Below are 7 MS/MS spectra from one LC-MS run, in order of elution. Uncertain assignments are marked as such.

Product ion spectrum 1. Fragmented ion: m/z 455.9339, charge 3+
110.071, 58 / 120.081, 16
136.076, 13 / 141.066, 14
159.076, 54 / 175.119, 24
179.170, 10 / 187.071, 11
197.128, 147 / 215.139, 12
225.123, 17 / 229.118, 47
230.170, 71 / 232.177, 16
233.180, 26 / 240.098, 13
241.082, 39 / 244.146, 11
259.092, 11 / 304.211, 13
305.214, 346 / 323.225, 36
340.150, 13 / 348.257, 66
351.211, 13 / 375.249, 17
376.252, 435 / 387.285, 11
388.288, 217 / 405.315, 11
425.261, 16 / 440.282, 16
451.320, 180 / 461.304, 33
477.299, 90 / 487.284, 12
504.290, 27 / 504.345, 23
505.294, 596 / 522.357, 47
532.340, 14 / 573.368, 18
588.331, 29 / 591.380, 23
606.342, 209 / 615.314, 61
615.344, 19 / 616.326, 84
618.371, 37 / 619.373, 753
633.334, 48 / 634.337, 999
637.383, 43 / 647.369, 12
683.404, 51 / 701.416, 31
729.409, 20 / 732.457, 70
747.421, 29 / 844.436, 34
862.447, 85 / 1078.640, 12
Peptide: (tmtpro)-AEEID(-h2o)AK(tmtpro)
Reliability: high
Not ruled out: none found
Share of listed intensity explained: 74%
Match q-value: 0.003
Measured neutral mass: 1364.780 Da
Interpreted peaks:
mz,ion
241.082,int(EE-H2O)
259.092,int(EE)
305.214,intact tag
340.150,int(EID(-h2o))
348.257,a1
376.252,b1
451.320,y1
477.299,a2
487.284,b2-H2O
504.345,y2-H2O
505.294,b2
522.357,y2
606.342,a3
616.326,b3-H2O
619.373,y3
634.337,b3
729.409,b4-H2O
732.457,y4
747.421,b4
844.436,b5

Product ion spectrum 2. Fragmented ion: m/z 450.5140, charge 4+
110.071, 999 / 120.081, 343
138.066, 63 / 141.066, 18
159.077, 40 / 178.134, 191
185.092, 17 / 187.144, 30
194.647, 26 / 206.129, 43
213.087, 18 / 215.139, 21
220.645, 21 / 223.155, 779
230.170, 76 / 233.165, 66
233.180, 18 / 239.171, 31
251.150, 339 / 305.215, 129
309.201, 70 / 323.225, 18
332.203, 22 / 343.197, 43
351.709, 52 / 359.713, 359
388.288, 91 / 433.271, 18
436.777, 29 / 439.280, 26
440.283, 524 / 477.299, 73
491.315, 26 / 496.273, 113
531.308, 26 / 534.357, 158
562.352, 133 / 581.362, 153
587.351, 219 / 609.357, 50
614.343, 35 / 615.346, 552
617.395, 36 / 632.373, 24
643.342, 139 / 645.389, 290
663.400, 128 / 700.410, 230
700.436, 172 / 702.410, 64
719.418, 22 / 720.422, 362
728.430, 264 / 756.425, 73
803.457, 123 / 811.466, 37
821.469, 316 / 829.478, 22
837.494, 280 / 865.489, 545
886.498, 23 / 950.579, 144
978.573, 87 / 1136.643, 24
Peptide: (tmtpro)-HIYFITGET(-h2o)K(tmtpro)
Reliability: high
Not ruled out: none found
Share of listed intensity explained: 51%
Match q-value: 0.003
Measured neutral mass: 1798.027 Da
Interpreted peaks:
mz,ion
110.071,imm. H
120.081,imm. F
141.066,int(TG-H2O)
159.077,int(TG)
185.092,int(ET(-h2o)-CO)
187.144,int(IT-CO)
213.087,int(ET(-h2o))
215.139,int(IT)
305.215,intact tag
332.203,y3++
351.709,y4-H2O++
359.713,b3++
531.308,b6-H2O++
534.357,y2
645.389,y3-H2O
663.400,y3
700.410,b3-H2O
702.410,y4-H2O
720.422,y4
803.457,y5-H2O
821.469,y5
837.494,a4
865.489,b4
950.579,a5
978.573,b5
1136.643,b7

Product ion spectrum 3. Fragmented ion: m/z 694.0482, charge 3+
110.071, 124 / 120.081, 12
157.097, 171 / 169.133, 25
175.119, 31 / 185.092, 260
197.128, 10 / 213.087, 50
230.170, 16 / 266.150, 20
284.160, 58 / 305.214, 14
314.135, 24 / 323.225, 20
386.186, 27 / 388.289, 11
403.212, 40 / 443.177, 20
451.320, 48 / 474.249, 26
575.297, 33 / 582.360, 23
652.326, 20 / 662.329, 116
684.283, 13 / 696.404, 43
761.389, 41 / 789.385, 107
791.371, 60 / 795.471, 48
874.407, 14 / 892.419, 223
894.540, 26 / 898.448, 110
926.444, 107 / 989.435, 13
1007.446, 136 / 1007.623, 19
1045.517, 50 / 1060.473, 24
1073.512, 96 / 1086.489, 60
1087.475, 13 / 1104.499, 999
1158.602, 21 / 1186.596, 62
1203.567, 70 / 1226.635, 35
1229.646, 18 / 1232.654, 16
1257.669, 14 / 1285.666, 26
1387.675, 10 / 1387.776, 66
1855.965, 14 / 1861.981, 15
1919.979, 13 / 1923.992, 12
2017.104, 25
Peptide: (tmtpro)-EW(diox)HHFLVVNMK(tmtpro)
Reliability: high
Not ruled out: none found
Share of listed intensity explained: 26%
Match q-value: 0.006
Measured neutral mass: 2079.123 Da
Interpreted peaks:
mz,ion
110.071,imm. H
120.081,imm. F
305.214,intact tag
451.320,y1
582.360,y2
652.326,b2
696.404,y3
761.389,a3
789.385,b3
795.471,y4
894.540,y5
898.448,a4
926.444,b4
1007.623,y6
1045.517,a5
1073.512,b5
1158.602,a6
1186.596,b6
1257.669,a7
1285.666,b7

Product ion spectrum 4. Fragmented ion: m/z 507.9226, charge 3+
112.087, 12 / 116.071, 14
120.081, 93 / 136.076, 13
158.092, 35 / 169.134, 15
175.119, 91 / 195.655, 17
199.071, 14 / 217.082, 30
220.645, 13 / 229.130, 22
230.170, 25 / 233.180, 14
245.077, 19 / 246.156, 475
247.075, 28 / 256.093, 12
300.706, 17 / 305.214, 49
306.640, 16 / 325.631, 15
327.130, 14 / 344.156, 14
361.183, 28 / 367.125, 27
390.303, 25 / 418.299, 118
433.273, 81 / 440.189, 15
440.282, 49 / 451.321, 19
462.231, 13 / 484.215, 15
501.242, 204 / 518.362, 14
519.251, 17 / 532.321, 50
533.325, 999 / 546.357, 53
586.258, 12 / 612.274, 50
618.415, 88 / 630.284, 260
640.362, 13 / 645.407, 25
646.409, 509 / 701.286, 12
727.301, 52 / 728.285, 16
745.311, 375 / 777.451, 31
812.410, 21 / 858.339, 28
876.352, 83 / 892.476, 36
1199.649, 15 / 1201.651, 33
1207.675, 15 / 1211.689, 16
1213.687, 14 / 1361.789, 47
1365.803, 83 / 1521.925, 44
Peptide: (tmtpro)-LDLMDEGT(-h2o)DAR
Reliability: low
Not ruled out: (tmtpro)-LDLMDE(-h2o)GTDAR [very low]
Localization is not certain.
Measured neutral mass: 1520.746 Da
Interpreted peaks (first sequence):
mz,ion
112.087,imm. R-NH3
158.092,y1-NH3
175.119,y1
199.071,int(T(-h2o)D)
217.082,int(DE-CO)
229.130,y2-NH3
245.077,int(DE)
246.156,y2
247.075,int(MD)
256.093,int(GT(-h2o)D)
305.214,intact tag
306.640,y6-H2O++
327.130,int(GT(-h2o)DA)
344.156,y3-NH3
361.183,y3
390.303,a1
418.299,b1
484.215,y5-NH3
501.242,y5
533.325,b2
612.274,y6-H2O
618.415,a3
630.284,y6
646.409,b3
727.301,y7-H2O
728.285,y7-NH3
745.311,y7
777.451,b4
858.339,y8-H2O
876.352,y8
892.476,b5

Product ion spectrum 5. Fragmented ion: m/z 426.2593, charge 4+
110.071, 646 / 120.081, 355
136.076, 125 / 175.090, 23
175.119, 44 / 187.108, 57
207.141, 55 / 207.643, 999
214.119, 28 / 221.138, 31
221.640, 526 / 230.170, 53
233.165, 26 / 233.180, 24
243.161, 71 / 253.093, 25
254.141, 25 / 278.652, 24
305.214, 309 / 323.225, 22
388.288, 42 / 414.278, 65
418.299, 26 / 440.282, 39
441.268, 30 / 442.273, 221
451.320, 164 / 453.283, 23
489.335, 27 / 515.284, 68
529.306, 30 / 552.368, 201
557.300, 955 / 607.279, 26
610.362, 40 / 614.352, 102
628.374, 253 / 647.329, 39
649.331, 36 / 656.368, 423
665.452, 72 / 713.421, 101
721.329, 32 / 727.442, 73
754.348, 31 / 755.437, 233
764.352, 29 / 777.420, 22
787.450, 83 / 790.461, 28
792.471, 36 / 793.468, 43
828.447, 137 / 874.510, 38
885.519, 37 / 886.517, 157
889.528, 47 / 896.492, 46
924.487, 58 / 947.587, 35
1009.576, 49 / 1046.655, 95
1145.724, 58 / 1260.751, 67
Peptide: unknown
Measured neutral mass: 1701.008 Da

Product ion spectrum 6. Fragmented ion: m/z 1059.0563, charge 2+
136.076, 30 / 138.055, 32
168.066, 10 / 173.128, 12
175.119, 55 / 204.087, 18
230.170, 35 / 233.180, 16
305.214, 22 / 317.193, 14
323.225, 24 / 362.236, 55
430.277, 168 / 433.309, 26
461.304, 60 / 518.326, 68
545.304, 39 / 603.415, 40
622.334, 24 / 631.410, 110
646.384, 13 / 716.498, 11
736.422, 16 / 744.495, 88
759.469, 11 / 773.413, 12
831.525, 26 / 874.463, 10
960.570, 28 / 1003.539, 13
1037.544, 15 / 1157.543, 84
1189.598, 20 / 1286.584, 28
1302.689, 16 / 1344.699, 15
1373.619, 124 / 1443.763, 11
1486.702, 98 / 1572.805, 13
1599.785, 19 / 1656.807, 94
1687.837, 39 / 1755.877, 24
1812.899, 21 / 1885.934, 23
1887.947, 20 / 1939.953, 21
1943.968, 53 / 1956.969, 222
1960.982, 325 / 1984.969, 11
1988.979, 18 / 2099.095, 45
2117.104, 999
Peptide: (tmtpro)-GVGIISEGN(-nh3)ETVEDIAAR
Reliability: moderate
Not ruled out: none found
Measured neutral mass: 2116.098 Da
Interpreted peaks:
mz,ion
175.119,y1
305.214,intact tag
317.193,y3
362.236,b1
430.277,y4
433.309,a2
461.304,b2
518.326,b3
545.304,y5
603.415,a4
631.410,b4
716.498,a5
744.495,b5
773.413,y7
831.525,b6
874.463,y8
960.570,b7
1157.543,y11
1286.584,y12
1344.699,b11
1373.619,y13
1443.763,b12
1486.702,y14
1572.805,b13
1599.785,y15
1656.807,y16
1687.837,b14
1755.877,y17
2117.104,prec

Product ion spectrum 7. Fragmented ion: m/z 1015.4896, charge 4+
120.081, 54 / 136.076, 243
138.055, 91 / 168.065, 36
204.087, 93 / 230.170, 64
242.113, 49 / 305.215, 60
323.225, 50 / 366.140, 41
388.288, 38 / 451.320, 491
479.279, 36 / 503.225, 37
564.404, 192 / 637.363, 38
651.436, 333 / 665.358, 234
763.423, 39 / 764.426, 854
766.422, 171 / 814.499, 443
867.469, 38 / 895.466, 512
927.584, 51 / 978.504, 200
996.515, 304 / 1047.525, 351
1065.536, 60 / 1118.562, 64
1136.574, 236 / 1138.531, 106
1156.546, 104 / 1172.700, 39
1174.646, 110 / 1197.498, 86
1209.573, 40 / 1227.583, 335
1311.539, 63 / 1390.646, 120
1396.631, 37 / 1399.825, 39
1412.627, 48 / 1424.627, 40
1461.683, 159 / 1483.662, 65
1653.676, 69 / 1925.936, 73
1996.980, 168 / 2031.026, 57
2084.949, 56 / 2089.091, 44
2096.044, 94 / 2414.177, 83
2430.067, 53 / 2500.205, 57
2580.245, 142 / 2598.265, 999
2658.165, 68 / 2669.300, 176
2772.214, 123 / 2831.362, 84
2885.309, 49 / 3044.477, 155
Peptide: (tmtpro)-SSWVMTC(cam)AYAPSGNFVAC(cam)GGLDNIC(cam)SIYSLK(tmtpro) and a sodium ion in place of a proton (+21.982 Da), position not fixed by the fragments
Reliability: high
Not ruled out: none found
Measured neutral mass: 4057.929 Da
Interpreted peaks:
mz,ion
120.081,imm. F
136.076,imm. Y
242.113,int(PSG)
305.215,intact tag
451.320,y1
479.279,b2
503.225,int(PSGNF)
564.404,y2
637.363,a3
651.436,y3
665.358,b3
764.426,b4
814.499,y4
867.469,a5
895.466,b5
927.584,y5
978.504,b6-H2O
996.515,b6
1138.531,b7-H2O
1156.546,b7
1174.646,y7
1209.573,b8-H2O
1227.583,b8
1390.646,b9
1461.683,b10
1925.936,y14
1996.980,y15
2096.044,y16
2414.177,y19
2580.245,y21-H2O
2598.265,y21
2658.165,b22
2669.300,y22
2772.214,b23
2885.309,b24

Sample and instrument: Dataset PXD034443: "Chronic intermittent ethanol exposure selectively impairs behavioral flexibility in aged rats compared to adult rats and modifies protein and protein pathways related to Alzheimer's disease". In terms of species, the sample is from Rattus norvegicus. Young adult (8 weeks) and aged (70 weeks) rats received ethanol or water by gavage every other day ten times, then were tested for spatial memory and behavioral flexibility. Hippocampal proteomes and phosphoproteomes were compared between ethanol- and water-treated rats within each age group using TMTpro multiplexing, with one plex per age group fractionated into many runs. The sample: material: hippocampus; time: young adult (8 weeks old at start); tmt mix: ethanol gavage and water gavage rats; fraction: 14. Enzyme used for proteolysis: trypsin. The instrument in this experiment was Q Exactive HF.